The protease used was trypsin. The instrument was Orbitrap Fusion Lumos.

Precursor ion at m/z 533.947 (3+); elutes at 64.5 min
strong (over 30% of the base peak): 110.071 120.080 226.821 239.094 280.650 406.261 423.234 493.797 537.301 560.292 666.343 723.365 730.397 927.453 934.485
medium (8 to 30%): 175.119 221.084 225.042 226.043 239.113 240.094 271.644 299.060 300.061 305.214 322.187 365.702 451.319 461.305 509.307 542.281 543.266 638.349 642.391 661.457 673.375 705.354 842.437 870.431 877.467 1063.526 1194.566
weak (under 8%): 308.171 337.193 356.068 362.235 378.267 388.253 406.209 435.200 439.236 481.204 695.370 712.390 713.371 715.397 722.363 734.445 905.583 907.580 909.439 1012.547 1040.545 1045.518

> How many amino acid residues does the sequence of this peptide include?
Residue count: 11.

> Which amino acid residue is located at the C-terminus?
Arginine [R].

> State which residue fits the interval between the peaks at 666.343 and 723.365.
The peaks are 57.022 apart, matching glycine (G) with residue mass 57.021.

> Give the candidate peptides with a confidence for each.
[+304.2071]-TMEGFGIHTFR, probability 0.99

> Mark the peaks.
110.07 is immonium H | 120.08 is immonium F | 175.12 is y1 | 239.11 is int HT | 271.64 is y4-H2O 2+ | 280.65 is y4 2+ | 305.21 is intact tag | 308.17 is int GIH | 322.19 is y2 | 337.19 is y5 2+ | 365.70 is y6 2+ | 378.27 is a1 | 406.21 is y3-NH3 | 406.26 is b1 | 423.23 is y3 | 439.24 is y7 2+ | 509.31 is a2 | 537.30 is b2 | 542.28 is y4-H2O | 543.27 is y4-NH3 | 560.29 is y4 | 638.35 is a3 | 666.34 is b3 | 673.38 is y5 | 695.37 is a4 | 705.35 is b4-H2O | 712.39 is y6-H2O | 723.37 is b4 | 730.40 is y6 | 842.44 is a5 | 870.43 is b5 | 877.47 is y7 | 909.44 is b6-H2O | 927.45 is b6 | 934.49 is y8 | 1012.55 is a7 | 1040.55 is b7 | 1045.52 is y9-H2O | 1063.53 is y9 | 1194.57 is y10

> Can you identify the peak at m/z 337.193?
What appears at m/z 337.193 is y5 2+, namely the last 5 residues (IHTFR), charge 2+.